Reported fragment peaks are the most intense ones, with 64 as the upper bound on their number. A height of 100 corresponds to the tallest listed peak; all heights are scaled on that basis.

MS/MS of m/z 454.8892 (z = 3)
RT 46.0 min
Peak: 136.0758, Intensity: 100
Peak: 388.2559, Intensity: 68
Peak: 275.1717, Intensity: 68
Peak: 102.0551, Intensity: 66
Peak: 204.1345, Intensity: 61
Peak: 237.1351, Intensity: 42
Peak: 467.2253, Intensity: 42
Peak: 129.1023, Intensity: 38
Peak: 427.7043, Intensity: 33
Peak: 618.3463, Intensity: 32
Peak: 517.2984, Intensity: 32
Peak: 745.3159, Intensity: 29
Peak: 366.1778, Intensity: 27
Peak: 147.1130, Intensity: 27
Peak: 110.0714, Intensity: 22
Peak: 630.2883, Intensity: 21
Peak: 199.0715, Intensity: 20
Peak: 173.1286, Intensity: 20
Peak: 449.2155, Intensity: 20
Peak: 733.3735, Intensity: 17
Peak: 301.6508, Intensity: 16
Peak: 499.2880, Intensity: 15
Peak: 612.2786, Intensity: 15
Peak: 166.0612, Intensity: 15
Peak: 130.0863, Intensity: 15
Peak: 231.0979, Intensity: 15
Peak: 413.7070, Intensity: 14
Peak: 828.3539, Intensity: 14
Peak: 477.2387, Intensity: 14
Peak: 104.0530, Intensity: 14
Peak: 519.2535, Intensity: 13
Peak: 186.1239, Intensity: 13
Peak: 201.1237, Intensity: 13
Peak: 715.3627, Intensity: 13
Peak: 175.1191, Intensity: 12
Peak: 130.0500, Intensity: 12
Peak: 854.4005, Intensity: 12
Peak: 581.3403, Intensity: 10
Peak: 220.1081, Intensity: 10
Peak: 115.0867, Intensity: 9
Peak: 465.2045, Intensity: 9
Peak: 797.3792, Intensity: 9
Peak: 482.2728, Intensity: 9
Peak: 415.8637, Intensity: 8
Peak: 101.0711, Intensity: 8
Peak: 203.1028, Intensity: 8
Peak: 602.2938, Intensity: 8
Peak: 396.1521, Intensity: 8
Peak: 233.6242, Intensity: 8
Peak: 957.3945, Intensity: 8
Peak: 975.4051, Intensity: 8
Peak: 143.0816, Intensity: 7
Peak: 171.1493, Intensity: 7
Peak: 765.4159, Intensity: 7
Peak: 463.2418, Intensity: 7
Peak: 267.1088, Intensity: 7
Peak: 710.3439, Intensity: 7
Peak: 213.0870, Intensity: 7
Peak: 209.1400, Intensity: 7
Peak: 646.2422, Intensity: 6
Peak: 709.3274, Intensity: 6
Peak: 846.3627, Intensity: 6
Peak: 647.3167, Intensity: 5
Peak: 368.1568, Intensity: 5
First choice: VHETYDTELAGK
Est. probability: 99%
PTMs: none | Formula: C59H91N15O22 | Theoretical neutral mass: 1361.6463 Da | Explained intensity: 71% | Observed mass: 1361.646 Da
Identified fragments:
| m/z | ion |
|---|---|
| 102.0551 | Imm-E |
| 110.0714 | Imm-H |
| 129.1023 | y1-H2O+ |
| 130.0863 | y1-NH3+ |
| 136.0758 | Imm-Y |
| 147.1130 | y1+ |
| 186.1239 | y2-H2O+ |
| 203.1028 | internal ET-CO |
| 204.1345 | y2+ |
| 209.1400 | a2+ |
| 213.0870 | internal ET-H2O |
| 231.0979 | internal ET |
| 237.1351 | b2+ |
| 267.1088 | internal HE |
| 275.1717 | y3+ |
| 366.1778 | b3+ |
| 368.1568 | internal HET |
| 388.2559 | y4+ |
| 449.2155 | precursor-NH3+++ |
| 467.2253 | b4+ |
| 499.2880 | y5-H2O+ |
| 517.2984 | y5+ |
| 602.2938 | a5+ |
| 612.2786 | b5-H2O+ |
| 618.3463 | y6+ |
| 630.2883 | b5+ |
| 715.3627 | y7-H2O+ |
| 733.3735 | y7+ |
| 745.3159 | b6+ |
| 828.3539 | b7-H2O+ |
| 846.3627 | b7+ |
| 957.3945 | b8-H2O+ |
| 975.4051 | b8+ |

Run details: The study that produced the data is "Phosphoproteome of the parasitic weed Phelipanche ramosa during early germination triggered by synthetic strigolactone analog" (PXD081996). Recorded for this sample: organism: Phelipanche ramosa; material: seeds. For digestion, trypsin was used. Measured on Orbitrap Exploris 240 (HCD).